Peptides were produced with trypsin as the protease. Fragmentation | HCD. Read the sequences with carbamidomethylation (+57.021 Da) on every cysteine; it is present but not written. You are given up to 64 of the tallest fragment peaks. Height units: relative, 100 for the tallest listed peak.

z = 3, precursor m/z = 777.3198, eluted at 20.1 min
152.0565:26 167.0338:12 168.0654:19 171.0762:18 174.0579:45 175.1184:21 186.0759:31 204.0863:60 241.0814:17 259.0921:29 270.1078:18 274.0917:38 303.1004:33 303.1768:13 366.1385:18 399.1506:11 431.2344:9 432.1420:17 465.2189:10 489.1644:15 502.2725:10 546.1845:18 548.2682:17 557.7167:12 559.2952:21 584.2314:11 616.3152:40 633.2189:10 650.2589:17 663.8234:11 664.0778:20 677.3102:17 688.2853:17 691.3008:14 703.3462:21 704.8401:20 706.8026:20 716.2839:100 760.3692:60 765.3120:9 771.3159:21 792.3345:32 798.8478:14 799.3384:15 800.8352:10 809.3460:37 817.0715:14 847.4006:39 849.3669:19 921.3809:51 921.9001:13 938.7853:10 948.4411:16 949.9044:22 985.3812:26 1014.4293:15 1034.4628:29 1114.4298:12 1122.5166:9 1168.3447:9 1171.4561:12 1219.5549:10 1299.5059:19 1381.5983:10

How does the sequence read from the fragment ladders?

Neutral mass 2328.938 Da (precursor m/z 777.3198, 3+).

y series, C-terminal end first, starting from the mass of water plus a proton (19.018):
y1 175.1184: +156.1006 = R
y2 303.1768: +128.0584 = Q
y3 431.2344: +128.0576 = Q
y4 502.2725: +71.0381 = A
y5 559.2952: +57.0227 = G
y6 616.3152: +57.0200 = G
y7 703.3462: +87.0310 = S
y8 760.3692: +57.0230 = G
y9 847.4006: +87.0314 = S
y10 948.4411: +101.0405 = T
y12 1122.5166: +174.0755 = a gap consistent with S + S
y ion 1381.5983: +259.0817 = a gap that could be C(+57.02) + V, or M + Q
Intact peptide (MH+) less the final y ion: 948.35 = an unassigned stretch

Starting from a proton (1.007), the b series reads from the N-terminus:
b1 174.0579: +173.0506 = M with the terminal +42.01
b2 303.1004: +129.0425 = E
b3 432.1420: +129.0416 = E
b4 489.1644: +57.0224 = G
b5 546.1845: +57.0201 = G
b6 633.2189: +87.0344 = S

The complement of y 1381.5983 lies 316.13 from b 633.2189: a gap that could be C(+57.02) + R

The steps fix (+42.01)-MEEGGS[316.13][259.0817][174.0755]TSGSGGAQQR, where a mass stands for residues that they leave open.

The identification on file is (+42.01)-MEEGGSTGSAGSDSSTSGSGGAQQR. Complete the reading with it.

TGSA weighs 316.138, for the gap of 316.13.
GSD weighs 259.080, for the gap of 259.0817.
SS weighs 174.064, for the gap of 174.0755.
Its calculated mass is 2328.936 Da, and the precursor gives 2328.938.

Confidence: firm, 99%
Ion assignments: y1 = 175.1184, y2 = 303.1768, y3 = 431.2344, y4 = 502.2725, y5 = 559.2952, y6 = 616.3152, y7 = 703.3462, y8 = 760.3692, y9 = 847.4006, y10 = 948.4411, y12 = 1122.5166, y15 = 1381.5983, y15^2 = 691.3008, y18^2 = 798.8478, y19^2 = 849.3669, y22^2 = 949.9044, y23^2 = 1014.4293, b1 = 174.0579, b2 = 303.1004, b3 = 432.1420, b4 = 489.1644, b5 = 546.1845, b6 = 633.2189, prec-H2O^3 = 771.3159, internal EE-H2O = 241.0814, internal EE = 259.0921